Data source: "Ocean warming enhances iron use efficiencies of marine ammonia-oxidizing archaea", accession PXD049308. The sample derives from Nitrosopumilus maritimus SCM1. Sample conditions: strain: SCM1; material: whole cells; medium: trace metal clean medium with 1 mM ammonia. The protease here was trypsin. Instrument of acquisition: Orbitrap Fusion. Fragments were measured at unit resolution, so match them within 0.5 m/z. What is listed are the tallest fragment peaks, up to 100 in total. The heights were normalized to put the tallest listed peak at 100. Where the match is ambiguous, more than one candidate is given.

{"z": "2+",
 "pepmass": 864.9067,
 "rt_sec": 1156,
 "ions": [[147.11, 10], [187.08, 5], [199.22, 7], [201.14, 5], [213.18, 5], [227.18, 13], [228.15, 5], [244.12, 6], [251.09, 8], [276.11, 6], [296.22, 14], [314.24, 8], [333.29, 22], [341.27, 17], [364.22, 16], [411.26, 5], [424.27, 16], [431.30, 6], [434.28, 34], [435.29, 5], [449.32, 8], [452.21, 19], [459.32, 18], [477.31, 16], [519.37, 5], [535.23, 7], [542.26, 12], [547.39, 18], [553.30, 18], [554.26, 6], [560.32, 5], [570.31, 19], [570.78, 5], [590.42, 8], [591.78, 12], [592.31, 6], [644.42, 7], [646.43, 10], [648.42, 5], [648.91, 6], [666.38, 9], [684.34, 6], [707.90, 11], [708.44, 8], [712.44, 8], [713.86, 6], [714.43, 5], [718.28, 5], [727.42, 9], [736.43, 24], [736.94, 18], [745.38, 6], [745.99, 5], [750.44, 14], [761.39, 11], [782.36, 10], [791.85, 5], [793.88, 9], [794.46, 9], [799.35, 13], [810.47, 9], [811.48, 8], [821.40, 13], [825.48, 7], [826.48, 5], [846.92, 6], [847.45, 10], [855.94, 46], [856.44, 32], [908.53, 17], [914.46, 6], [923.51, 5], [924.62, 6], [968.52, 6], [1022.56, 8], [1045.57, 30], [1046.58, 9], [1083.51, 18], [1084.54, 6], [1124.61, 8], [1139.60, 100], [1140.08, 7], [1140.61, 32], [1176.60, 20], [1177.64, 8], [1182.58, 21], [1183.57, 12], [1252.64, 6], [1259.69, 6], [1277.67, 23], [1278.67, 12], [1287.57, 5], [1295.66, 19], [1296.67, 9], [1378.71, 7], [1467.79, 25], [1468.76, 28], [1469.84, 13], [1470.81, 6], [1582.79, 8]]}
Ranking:
1. AADGHTMHFDVITGEK (0.99)
Modifications: none
Elemental formula: C74H113N21O25S
Intensity explained: 45%
Bonds covered: 14 of 15
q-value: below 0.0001
Taxon: Nitrosopumilus maritimus
What each peak is: prec-H2O++ 855.94; y4 434.28; y9 1045.57; y13++ 736.43; y11 or b12-H2O 1277.67; y3 333.29; b11 1182.58; y10 1176.60; b5 452.21; b12 1295.66; b10 1083.51; y5 547.39; b6 553.30; y8 908.53; a5 424.27; b8 821.40; b11++ 591.78; b10++ 542.26; b11 iso1 1183.57; y7 761.39; y12++ 707.90; y6 646.43; y1 147.11; b14++ or y13-H2O++ 727.42; b12 iso1 1296.67; y14++ 793.88; y9 iso1 1046.58; b7-H2O 666.38; b15 1582.79; y10 iso1 1177.64; b6-H2O 535.23; b13-H2O 1378.71; b7 684.34; b6 iso1 554.26; y11-H2O 1259.69; b10 iso1 1084.54; y2 276.11; b9 968.52; b8++ 411.26; y4 iso1 435.29